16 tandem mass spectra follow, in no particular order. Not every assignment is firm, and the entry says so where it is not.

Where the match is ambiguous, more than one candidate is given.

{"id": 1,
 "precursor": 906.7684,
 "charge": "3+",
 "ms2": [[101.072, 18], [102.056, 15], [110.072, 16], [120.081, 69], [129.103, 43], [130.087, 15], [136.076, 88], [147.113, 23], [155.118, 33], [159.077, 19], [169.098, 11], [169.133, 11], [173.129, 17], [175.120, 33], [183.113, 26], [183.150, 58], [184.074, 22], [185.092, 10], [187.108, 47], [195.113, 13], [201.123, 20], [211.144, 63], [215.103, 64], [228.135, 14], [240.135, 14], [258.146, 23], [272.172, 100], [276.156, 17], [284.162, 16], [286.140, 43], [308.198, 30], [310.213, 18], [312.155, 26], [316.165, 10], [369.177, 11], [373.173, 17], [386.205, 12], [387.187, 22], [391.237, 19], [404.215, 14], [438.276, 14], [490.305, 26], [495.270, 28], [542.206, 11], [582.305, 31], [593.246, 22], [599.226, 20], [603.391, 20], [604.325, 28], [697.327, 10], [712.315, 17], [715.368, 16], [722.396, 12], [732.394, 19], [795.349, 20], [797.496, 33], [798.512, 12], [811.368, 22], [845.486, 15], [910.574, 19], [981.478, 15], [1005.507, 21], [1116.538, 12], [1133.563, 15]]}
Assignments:
y1 +K 147.113
y2 +E 276.156
y3 +Q 404.215
y6 +QSL 732.394
y8 +C[Carbamidomethyl]I 1005.507
y9 +Q 1133.563
y1-H2O 129.103
y1-NH3 130.087
y2-H2O 258.146
y3-H2O 386.205
y3-NH3 387.187
y6-NH3 715.368
y9-NH3 1116.538
b2-H3PO4 183.113
b3-H3PO4 312.155
b5-H3PO4 542.206
b6-H3PO4 599.226
b7-H3PO4 712.315
internal DGL 286.140
internal PLV 310.213
imm Q 101.072
imm E 102.056
imm Y 136.076
Likeliest peptide: S[Phospho]LEDDGLTVTYPLVQC[Carbamidomethyl]IQSLQEK at M+2, probability 75% or SLEDDGLTVT[Phospho]YPLVQC[Carbamidomethyl]IQSLQEK at M+2, probability 15%
Positional isomers that this scan does not fully resolve.

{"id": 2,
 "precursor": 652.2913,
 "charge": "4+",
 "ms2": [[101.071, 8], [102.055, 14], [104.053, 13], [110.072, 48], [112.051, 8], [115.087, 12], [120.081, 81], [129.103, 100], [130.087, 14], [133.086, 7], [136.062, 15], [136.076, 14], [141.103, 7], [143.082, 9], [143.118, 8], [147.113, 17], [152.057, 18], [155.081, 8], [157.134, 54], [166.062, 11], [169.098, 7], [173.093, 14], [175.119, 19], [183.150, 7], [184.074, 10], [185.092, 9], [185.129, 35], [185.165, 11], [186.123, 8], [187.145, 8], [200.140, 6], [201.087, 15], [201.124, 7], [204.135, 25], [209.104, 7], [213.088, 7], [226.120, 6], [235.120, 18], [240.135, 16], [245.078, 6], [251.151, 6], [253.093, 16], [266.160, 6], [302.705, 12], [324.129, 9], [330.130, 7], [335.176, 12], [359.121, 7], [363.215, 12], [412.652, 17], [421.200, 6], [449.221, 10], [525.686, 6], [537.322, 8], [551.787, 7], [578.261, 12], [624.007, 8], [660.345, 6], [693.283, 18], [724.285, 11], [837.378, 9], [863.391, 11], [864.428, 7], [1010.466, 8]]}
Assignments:
y1 +K 147.113
y2 +G 204.135
y3 +M 335.176
y4 +N 449.221
y5 +E 578.261
y6 +D 693.283
y8 +GL 863.391
y9 +F 1010.466
b2 +LA 185.129
b8 837.378
y1-H2O 129.103
y1-NH3 130.087
y2-H2O 186.123
a2 157.134
internal AHD 324.129
internal AEE 330.130
internal DEN 359.121
internal PHK 363.215
imm E 102.055
imm M 104.053
imm H 110.072
imm F 120.081
Likeliest peptide: LAAEEAHDPHKS[Phospho]LDFGLDENMGK at M+2, probability 90%

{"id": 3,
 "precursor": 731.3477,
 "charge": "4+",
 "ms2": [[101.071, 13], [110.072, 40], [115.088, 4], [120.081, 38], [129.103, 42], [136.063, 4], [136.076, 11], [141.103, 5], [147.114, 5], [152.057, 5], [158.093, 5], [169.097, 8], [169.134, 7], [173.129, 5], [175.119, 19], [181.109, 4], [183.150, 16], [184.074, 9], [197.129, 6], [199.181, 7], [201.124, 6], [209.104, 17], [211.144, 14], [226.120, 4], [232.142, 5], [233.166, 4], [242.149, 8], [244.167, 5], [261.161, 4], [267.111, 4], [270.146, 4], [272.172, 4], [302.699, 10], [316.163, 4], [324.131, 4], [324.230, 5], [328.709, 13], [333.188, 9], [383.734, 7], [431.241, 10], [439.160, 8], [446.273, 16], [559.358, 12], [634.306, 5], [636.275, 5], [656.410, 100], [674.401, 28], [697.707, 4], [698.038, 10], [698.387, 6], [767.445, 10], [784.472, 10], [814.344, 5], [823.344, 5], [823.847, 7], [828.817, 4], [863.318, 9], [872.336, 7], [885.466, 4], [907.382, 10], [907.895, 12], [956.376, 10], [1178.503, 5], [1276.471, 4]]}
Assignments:
y1 +R 175.119
y2 +G 232.142
y3 +T 333.188
y4 +L 446.273
y5 +L 559.358
y6 +P 656.410
y6 2+ 328.709
y7 +Q 784.472
b2 +HA 209.104
b3 +D 324.131
b4 +D 439.160
b11 1276.471
b14 2+ +HEN 828.817
b15 2+ +S 872.336
b17 2+ +PA 956.376
y1-NH3 158.093
y3-NH3 316.163
y7-NH3 767.445
y7-H2O 2+ 383.734
b11-H3PO4 1178.503
b15-H3PO4 2+ 823.344
b15-H2O 2+ 863.318
b17-H3PO4 2+ 907.382
a2 181.109
internal PA-CO 141.103
internal PA 169.097
internal PL-CO 183.150
internal PL 211.144
internal QP 226.120
internal LQ 242.149
internal HE 267.111
internal PLL 324.230
imm Q 101.071
imm H 110.072
b15-H3PO4 2+ 13C 823.847
Likeliest peptide: HADDS[Phospho]EDELAIHENSPALLQPLLTGR at M+1, probability 95%

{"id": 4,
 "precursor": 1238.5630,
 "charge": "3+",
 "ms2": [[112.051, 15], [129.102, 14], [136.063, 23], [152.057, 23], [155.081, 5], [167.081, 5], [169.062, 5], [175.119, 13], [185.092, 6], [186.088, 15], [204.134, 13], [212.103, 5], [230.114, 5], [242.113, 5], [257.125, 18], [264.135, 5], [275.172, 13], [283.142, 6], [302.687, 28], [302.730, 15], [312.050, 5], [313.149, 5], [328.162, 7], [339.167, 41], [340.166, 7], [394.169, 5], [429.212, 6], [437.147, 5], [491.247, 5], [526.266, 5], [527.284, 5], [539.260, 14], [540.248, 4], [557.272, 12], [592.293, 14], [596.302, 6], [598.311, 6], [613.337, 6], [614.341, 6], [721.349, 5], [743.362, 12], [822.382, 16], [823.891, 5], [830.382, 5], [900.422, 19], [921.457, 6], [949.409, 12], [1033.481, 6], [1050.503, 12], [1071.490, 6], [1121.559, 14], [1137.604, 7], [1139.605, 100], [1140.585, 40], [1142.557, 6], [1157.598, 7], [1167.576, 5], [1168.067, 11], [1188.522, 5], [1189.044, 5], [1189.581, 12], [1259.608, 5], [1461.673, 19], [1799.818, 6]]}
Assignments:
y2 +GK 204.134
y3 +A 275.172
y5 +SE 491.247
y6 +T 592.293
y7 +E 721.349
y8 +T 822.382
y9 +V 921.457
y10 +E 1050.503
y14 1461.673
y18 2+ 949.409
b2 +GQ 186.088
b3 +A 257.125
b4 +A 328.162
b5 +T 429.212
b6 +Q 557.272
y1-H2O 129.102
y10-NH3 1033.481
y18-H3PO4 1799.818
y18-H3PO4 2+ 900.422
b2-NH3 169.062
b6-H2O 539.260
b6-NH3 540.248
internal QPS 313.149
internal PSAT[Phospho] 437.147
Likeliest peptide: GQAATQPSTKDDVSSATAVPSAT[Phospho]PNEAEVTETSEAGK at M+1, probability 65% or GQAATQPSTKDDVSSATAVPS[Phospho]ATPNEAEVTETSEAGK at M+1, probability 20%
Positional isomers that this scan does not fully resolve.

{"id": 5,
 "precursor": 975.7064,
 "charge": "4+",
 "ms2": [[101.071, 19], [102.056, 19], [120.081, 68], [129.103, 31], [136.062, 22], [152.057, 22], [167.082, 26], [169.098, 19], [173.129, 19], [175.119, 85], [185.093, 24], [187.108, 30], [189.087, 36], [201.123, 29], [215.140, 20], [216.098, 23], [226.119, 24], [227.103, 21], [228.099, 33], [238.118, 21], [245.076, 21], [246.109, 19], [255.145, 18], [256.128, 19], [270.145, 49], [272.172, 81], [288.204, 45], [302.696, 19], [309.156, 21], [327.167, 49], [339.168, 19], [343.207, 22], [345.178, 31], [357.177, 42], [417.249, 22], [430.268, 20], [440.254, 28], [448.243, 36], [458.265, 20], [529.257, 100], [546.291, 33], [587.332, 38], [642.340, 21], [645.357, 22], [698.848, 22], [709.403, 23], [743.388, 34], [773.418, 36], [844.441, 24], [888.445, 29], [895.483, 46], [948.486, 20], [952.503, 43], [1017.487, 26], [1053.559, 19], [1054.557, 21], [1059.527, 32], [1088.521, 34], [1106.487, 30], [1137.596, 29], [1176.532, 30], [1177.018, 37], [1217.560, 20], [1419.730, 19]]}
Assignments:
y1 +R 175.119
y2 +P 272.172
y4 +PC[Carbamidomethyl] 529.257
y5 +L 642.340
y6 +T 743.388
y7 +T 844.441
y9 +NT 1059.527
b11 1217.560
y2-NH3 255.145
internal PSA-H2O 238.118
internal PSA 256.128
imm E 102.056
Likeliest peptide: RLPPSAS[Phospho]PETTPPSPSPEKEDTDETINTTTLPC[Carbamidomethyl]PR at M+1, probability 20% or RLPPSASPET[Phospho]TPPSPSPEKEDTDETINTTTLPC[Carbamidomethyl]PR at M+1, probability 10% or RLPPSASPETT[Phospho]PPSPSPEKEDTDETINTTTLPC[Carbamidomethyl]PR at M+1, probability 5% or RLPPSASPETTPPS[Phospho]PSPEKEDTDETINTTTLPC[Carbamidomethyl]PR at M+1, probability 5%
Positional isomers that this scan does not fully resolve.

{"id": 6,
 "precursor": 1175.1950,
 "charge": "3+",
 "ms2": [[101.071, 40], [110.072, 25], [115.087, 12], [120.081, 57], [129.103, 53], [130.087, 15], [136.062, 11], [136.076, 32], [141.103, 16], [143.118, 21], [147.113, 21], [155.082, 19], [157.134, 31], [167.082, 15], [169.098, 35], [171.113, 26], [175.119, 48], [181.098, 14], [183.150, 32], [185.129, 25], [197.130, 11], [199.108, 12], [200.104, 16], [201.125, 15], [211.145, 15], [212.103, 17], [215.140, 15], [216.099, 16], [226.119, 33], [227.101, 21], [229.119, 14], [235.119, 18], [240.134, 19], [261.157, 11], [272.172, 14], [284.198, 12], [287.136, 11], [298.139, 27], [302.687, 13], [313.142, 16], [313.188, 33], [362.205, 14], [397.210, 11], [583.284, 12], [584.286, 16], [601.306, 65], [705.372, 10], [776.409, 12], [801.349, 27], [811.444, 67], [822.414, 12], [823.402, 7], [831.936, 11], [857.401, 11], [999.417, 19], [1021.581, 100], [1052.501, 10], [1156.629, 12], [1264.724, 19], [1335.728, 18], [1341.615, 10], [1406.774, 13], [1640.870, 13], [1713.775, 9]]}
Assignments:
y1 +K 147.113
y3 +NT 362.205
y6 +TLE 705.372
y7 +A 776.409
y12 1341.615
y16 1713.775
y16 2+ 857.401
b2 +GI 171.113
b3 +I 284.198
y1-H2O 129.103
y1-NH3 130.087
a2 143.118
imm F 120.081
Likeliest peptide: GIIT[Phospho]NAS[Phospho]STKTSLDKMPGAFSDSEFATLENTK at M+2, probability 10% or GIITNAS[Phospho]S[Phospho]TKTSLDKMPGAFSDSEFATLENTK at M+2, probability 10% or GIITNAS[Phospho]STKTS[Phospho]LDKMPGAFSDSEFATLENTK at M+2, probability 10% or GIIT[Phospho]NASS[Phospho]TKTSLDKMPGAFSDSEFATLENTK at M+2, probability 10%
Positional isomers that this scan does not fully resolve.

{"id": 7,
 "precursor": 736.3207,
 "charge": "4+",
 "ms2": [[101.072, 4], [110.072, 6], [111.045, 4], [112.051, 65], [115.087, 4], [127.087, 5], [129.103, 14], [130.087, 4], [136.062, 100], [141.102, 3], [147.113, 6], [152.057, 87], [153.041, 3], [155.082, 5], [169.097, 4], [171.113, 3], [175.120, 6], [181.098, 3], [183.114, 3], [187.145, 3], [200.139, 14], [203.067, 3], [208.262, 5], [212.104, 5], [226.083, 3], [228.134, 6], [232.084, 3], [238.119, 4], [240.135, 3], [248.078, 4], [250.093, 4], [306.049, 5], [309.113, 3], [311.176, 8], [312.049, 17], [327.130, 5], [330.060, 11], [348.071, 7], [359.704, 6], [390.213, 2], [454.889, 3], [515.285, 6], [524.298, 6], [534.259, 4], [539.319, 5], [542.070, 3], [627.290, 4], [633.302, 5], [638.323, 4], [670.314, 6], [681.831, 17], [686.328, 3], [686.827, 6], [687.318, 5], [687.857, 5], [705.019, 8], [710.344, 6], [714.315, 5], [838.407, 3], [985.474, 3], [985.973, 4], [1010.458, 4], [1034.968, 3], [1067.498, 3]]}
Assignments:
y1 +R 175.120
y3 +QS 390.213
y10 1067.498
y10 2+ 534.259
y12 2+ +PT 633.302
y13 2+ +P 681.831
y13 3+ 454.889
y14 2+ +G 710.344
b7-H2O 627.290
b8-H3PO4 714.315
imm Q 101.072
imm H 110.072
Likeliest peptide: GSSRDAAS[Phospho]PNDQGPTGPPTGPNGSHQQSR at M+2, probability 50% or GSS[Phospho]RDAASPNDQGPTGPPTGPNGSHQQSR at M+2, probability 15% or GS[Phospho]SRDAASPNDQGPTGPPTGPNGSHQQSR at M+2, probability 15%
Positional isomers that this scan does not fully resolve.

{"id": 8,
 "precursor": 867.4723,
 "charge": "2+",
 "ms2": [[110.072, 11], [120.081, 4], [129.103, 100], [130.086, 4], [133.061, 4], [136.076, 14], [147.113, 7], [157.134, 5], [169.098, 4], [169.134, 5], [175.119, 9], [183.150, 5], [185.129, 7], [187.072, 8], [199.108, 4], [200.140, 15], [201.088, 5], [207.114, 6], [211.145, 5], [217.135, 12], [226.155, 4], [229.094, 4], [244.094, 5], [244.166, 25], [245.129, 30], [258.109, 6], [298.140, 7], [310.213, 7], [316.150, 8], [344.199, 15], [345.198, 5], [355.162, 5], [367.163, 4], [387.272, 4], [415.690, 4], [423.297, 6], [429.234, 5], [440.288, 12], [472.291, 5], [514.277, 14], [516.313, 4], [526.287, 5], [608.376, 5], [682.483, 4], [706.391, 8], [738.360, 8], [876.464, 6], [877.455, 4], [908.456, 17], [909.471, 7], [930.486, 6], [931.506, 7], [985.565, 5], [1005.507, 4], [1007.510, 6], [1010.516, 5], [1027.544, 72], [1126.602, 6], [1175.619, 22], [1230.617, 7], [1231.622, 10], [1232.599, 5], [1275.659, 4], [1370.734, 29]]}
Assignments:
y1 +R 175.119
y3 +VL 387.272
y4 +E 516.313
y8 930.486
y9 +P 1027.544
y9 2+ 514.277
y10 +V 1126.602
y12 +PF 1370.734
b6 706.391
y9-NH3 1010.516
b3-H2O 345.198
a2 207.114
internal PFV 344.199
internal KPFV 472.291
imm F 120.081
imm Y 136.076
Likeliest peptide: YAKPFVPPTSEEVLR at M+1, probability 99%

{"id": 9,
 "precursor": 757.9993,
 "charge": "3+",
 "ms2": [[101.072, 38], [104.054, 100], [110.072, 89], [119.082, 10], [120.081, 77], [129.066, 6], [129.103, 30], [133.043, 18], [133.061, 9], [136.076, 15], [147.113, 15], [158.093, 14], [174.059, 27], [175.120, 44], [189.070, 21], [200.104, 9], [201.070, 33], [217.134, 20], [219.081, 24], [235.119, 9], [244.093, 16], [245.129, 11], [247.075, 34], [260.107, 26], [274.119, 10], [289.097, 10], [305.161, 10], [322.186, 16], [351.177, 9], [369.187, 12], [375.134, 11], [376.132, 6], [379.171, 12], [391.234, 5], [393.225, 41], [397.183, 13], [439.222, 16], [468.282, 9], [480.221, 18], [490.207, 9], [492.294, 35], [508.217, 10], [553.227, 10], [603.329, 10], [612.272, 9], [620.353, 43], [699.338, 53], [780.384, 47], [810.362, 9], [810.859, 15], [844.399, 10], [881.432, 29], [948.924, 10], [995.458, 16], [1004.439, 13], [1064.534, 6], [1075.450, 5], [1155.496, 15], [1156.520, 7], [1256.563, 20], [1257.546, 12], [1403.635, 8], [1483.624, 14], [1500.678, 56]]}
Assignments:
y1 +R 175.120
y2 +F 322.186
y3 +A 393.225
y4 +V 492.294
y5 +Q 620.353
y6 +C[Carbamidomethyl] 780.384
y7 +T 881.432
y8 +N 995.458
y9 +C[Carbamidomethyl] 1155.496
y10 +T 1256.563
y11 +F 1403.635
y12 +P 1500.678
y16 2+ 948.924
b2 +MD 247.075
b3 +Q 375.134
b9 2+ 508.217
y1-NH3 158.093
y2-NH3 305.161
y5-NH3 603.329
y12-NH3 1483.624
y13-H2O 2+ 810.362
y13-NH3 2+ 810.859
y17-NH3 2+ 1004.439
a2 219.081
internal PF-CO 217.134
internal HP 235.119
internal DQ 244.093
internal PF 245.129
internal C[Carbamidomethyl]Q 289.097
internal TC[Carbamidomethyl]N 376.132
internal GTTH 397.183
imm Q 101.072
imm M 104.054
imm H 110.072
imm F 120.081
imm C(cam) 133.043
Likeliest peptide: MDQGTTHPFTC[Carbamidomethyl]NTC[Carbamidomethyl]QVAFR at M+1, probability 99%

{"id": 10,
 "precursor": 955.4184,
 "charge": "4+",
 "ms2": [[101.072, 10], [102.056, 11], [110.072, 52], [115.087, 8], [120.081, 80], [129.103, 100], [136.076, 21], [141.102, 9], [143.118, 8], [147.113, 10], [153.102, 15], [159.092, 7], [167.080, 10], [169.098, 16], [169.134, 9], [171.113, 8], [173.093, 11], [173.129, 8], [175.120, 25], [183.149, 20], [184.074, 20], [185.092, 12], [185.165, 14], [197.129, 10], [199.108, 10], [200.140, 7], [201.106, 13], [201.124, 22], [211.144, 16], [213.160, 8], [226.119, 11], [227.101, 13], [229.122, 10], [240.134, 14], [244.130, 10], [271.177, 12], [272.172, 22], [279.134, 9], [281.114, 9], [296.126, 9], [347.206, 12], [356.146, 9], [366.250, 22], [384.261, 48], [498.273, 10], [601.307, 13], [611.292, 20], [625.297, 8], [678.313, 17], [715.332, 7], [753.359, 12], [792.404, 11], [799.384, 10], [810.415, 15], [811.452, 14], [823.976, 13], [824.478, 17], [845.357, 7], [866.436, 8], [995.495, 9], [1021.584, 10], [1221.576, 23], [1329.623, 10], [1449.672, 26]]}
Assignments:
y1 +R 175.120
y3 +TA 347.206
y5 +YD 625.297
y6 +Q 753.359
y7 +I 866.436
y8 +E 995.495
y10 +PE 1221.576
y10 2+ 611.292
y12 +PM 1449.672
b3 +AAK 271.177
b4 +L 384.261
b4-H2O 366.250
a2 115.087
internal PEE 356.146
imm Q 101.072
imm E 102.056
imm H 110.072
imm Y 136.076
Likeliest peptide: AAKLPS[Phospho]EGGS[Phospho]GHDAHQLEEGHVPMPEEIQYDTAR at M+2, probability 90%

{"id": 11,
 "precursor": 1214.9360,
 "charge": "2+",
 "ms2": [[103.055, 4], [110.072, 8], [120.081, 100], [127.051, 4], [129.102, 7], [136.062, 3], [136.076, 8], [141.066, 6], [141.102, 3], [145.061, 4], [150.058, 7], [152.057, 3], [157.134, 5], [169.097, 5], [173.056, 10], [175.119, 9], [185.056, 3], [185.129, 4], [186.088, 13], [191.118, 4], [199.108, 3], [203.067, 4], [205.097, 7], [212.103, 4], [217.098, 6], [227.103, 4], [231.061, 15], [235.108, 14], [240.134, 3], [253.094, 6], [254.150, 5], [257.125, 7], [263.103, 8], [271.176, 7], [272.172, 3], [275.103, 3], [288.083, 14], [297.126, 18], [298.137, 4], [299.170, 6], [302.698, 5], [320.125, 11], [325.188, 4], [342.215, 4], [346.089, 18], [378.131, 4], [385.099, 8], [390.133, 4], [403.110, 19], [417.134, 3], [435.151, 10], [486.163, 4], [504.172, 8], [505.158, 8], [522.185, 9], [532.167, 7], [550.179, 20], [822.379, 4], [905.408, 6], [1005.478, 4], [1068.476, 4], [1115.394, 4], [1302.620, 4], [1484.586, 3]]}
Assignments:
y1 +M 150.058
y2 +F 297.126
b3 +GGA 186.088
b4 +I 299.170
b9 822.379
b10-H3PO4 905.408
b11-H3PO4 1068.476
b15-H3PO4 1484.586
a4 271.176
internal GDD 288.083
internal FGD 320.125
internal DDD 346.089
internal DDF 378.131
internal GDDD 403.110
internal FGDD 435.151
imm H 110.072
imm F 120.081
imm Y 136.076
Likeliest peptide: GGAIAEAHDT[Phospho]YDDDAFGDDDFM at M+1, probability 90%

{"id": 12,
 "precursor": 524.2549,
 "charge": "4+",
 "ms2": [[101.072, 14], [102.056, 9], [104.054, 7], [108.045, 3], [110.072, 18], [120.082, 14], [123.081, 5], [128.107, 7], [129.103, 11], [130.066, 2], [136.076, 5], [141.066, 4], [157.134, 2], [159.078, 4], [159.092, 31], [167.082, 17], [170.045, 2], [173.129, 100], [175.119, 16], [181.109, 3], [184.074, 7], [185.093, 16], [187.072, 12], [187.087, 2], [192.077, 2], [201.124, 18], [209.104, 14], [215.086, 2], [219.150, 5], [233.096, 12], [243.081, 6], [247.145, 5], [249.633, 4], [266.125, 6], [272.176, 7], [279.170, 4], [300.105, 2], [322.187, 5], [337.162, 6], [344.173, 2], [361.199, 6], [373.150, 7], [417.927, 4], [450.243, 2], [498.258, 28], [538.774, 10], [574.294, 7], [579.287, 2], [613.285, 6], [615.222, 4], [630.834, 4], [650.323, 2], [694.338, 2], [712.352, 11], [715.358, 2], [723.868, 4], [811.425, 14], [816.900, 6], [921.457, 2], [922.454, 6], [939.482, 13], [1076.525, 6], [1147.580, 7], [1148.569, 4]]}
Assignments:
y1 +R 175.119
y2 +W 361.199
y3 +H 498.258
y3 2+ 249.633
y4 +D 613.285
y5 +V 712.352
y6 +V 811.425
y7 +Q 939.482
y8 2+ +H 538.774
y9 +A 1147.580
y9 2+ 574.294
y10 2+ +I 630.834
y11 2+ +W 723.868
y13 2+ +GE 816.900
b2 +TV 201.124
y2-NH3 344.173
y5-H2O 694.338
y7-NH3 922.454
y11-NH3 2+ 715.358
a2 173.129
internal GE-CO 159.078
internal AH-CO 181.109
internal GE 187.072
internal AH 209.104
internal HQ 266.125
internal IAH 322.187
internal AHQ 337.162
internal GEW 373.150
imm Q 101.072
imm E 102.056
imm M 104.054
imm H 110.072
imm W 159.092
Likeliest peptide: TVEMGEWIAHQVVDHWR at M+1, probability 99%

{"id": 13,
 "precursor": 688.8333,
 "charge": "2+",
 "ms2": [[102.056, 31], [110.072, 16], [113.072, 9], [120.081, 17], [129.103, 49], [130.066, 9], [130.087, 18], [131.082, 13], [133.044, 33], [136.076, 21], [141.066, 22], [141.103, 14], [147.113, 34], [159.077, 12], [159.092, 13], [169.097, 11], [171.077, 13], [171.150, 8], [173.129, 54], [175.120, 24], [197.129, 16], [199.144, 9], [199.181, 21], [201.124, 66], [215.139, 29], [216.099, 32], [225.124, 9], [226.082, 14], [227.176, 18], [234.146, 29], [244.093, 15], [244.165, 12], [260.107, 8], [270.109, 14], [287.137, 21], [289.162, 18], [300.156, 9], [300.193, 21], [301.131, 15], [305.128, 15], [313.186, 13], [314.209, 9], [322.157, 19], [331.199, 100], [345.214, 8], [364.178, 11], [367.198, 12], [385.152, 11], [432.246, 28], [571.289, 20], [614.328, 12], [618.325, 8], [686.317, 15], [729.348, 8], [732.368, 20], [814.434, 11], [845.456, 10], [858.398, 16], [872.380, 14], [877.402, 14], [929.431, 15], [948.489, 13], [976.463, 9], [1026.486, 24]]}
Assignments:
y1 +K 147.113
y2 +S 234.146
y3 +P 331.199
y4 +T 432.246
y5 +W 618.325
y6 +N 732.368
y7 +I 845.456
b2 +GT 159.077
y1-H2O 129.103
y1-NH3 130.087
y3-H2O 313.186
b2-H2O 141.066
b3-H2O 270.109
a2 131.082
imm E 102.056
imm W 159.092
Likeliest peptide: GTENEINWTPSK at M+1, probability 98%

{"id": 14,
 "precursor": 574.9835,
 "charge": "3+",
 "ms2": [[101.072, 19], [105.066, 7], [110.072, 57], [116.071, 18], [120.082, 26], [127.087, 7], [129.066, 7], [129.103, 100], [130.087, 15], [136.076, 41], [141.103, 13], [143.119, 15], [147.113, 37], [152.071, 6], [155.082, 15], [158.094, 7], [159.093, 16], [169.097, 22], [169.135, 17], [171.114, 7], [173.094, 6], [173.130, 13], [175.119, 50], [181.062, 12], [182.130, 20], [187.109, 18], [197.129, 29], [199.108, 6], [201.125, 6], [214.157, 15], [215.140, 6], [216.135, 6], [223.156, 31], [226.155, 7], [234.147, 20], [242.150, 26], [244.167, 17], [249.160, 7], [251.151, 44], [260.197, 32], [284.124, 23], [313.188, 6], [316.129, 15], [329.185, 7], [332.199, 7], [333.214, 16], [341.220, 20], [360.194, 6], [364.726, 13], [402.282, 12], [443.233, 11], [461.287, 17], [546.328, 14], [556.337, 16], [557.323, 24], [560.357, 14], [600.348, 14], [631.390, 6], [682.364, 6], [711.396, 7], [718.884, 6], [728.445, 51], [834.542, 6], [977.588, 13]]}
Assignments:
y1 +K 147.113
y4 +ASR 461.287
y5 +V 560.357
y6 +A 631.390
y7 +P 728.445
y7 2+ 364.726
b2 +HL 251.151
b6 711.396
y1-H2O 129.103
y1-NH3 130.087
a2 223.156
internal AVA 242.150
internal PAD 284.124
internal AVAS 329.185
internal PVY 360.194
imm H 110.072
imm Y 136.076
Likeliest peptide: HLPVYTPADPAVASRK at M+1, probability 90%

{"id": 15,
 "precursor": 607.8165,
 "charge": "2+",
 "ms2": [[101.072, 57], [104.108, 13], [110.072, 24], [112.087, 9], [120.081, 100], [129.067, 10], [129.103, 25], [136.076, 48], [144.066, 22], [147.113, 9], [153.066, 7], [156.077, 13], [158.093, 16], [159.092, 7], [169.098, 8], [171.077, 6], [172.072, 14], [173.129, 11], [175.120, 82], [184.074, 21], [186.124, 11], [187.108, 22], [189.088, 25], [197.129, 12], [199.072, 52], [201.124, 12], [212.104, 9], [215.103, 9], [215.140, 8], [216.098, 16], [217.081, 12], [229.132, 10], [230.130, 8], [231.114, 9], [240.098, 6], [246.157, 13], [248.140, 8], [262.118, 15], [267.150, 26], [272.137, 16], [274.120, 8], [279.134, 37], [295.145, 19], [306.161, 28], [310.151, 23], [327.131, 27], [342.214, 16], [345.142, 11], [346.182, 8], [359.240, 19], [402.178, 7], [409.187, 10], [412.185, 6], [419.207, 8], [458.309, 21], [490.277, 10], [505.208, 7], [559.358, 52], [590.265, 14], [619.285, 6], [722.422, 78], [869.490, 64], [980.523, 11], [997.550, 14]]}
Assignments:
y1 +R 175.120
y2 +A 246.157
y3 +L 359.240
y4 +V 458.309
y5 +T 559.358
y6 +Y 722.422
y7 +F 869.490
y8 +Q 997.550
b2 +DT 217.081
b3 +Q 345.142
y1-NH3 158.093
y2-NH3 229.132
y3-NH3 342.214
y8-NH3 980.523
y8-H2O 2+ 490.277
b2-H2O 199.072
b3-H2O 327.131
a2 189.088
internal TV-CO 173.129
internal TV 201.124
internal FYT 412.185
imm Q 101.072
imm R-NH3 112.087
imm F 120.081
imm Y 136.076
Likeliest peptide: DTQFYTVLAR at M+1, probability 99%

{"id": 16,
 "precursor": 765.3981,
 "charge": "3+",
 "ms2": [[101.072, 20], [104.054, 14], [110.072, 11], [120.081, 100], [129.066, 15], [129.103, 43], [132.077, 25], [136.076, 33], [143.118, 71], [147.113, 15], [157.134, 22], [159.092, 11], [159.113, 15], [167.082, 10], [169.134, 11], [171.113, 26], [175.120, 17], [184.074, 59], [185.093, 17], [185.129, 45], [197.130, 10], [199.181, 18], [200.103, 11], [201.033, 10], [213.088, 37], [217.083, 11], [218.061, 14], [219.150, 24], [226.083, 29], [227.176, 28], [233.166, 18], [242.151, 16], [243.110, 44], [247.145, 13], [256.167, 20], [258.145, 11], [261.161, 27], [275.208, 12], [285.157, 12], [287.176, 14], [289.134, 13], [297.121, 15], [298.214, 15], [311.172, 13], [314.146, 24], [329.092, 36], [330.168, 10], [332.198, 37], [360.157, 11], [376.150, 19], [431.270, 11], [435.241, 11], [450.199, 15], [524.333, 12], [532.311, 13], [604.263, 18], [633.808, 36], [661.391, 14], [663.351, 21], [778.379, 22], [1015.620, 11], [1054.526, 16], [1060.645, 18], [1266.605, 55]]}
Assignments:
y1 +K 147.113
y4 +KEQ 532.311
y5 +M 663.351
y6 +D 778.379
y8 +YL 1054.526
y10 +PD 1266.605
y10 2+ 633.808
b2 +GI 171.113
b3 +N 285.157
y1-H2O 129.103
y2-NH3 258.145
a2 143.118
internal ALA 256.167
internal LAL 298.214
internal NQA 314.146
internal ALF 332.198
internal LDM 360.157
internal PDY 376.150
internal PDYLD 604.263
imm Q 101.072
imm M 104.054
imm F 120.081
imm Y 136.076
Likeliest peptide: GINQALALFVPDYLDMKEQK at M+1, probability 65% or GINQ[Deamidated]ALALFVPDYLDMKEQK, probability 15% or GIN[Deamidated]QALALFVPDYLDMKEQK, probability 5%
Either deamidation, or the instrument picked a heavier isotope.

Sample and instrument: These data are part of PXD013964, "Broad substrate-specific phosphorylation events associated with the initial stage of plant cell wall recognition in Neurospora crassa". Taxon: Neurospora crassa. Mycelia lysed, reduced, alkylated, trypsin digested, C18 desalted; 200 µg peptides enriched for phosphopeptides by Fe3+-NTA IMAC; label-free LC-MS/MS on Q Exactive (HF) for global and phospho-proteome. Proteins were digested with trypsin.